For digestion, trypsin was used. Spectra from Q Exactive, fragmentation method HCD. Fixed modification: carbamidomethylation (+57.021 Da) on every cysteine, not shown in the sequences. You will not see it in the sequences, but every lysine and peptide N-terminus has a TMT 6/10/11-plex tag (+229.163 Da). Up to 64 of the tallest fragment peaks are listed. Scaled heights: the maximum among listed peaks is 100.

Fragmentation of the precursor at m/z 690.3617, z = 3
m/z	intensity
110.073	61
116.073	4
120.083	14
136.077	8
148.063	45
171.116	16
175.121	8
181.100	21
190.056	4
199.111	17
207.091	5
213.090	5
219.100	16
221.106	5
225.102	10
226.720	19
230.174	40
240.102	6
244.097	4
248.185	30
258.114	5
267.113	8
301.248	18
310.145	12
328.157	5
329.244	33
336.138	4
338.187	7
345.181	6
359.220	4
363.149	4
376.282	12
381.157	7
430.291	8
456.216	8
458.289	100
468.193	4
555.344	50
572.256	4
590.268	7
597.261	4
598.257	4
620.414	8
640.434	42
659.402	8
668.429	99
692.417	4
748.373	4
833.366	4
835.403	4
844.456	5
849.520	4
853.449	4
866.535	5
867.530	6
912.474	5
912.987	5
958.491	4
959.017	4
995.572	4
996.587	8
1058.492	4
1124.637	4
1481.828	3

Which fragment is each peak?
148.063 [y_1]; 219.100 [y_2]; 590.268 [y_5]; 833.366 [y_7]; 329.244 [b_1]; 458.289 [b_2]; 555.344 [b_3]; 668.429 [b_4]; 866.535 [b_6]; 995.572 [b_7]; 572.256 [y_5-H2O]; 301.248 [a_1]; 430.291 [a_2]; 640.434 [a_4]; 171.116 [internal PT-CO]; 181.100 [internal PT-H2O]; 199.111 [internal PT]; 207.091 [internal HS-H2O]; 225.102 [internal HS]; 240.102 [internal EQ-H2O]; 244.097 [internal NE]; 258.114 [internal EQ]; 267.113 [internal EH]; 310.145 [internal PTE-H2O]; 328.157 [internal PTE]; 363.149 [internal NEH-H2O]; 381.157 [internal NEH]; 456.216 [internal PTEQ]; 468.193 [internal NEHS]; 110.073 [imm. H]; 120.083 [imm. F]; 230.174 [cleaved tag]

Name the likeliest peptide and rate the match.
VEPLPTEQLNEHSFAE (99%)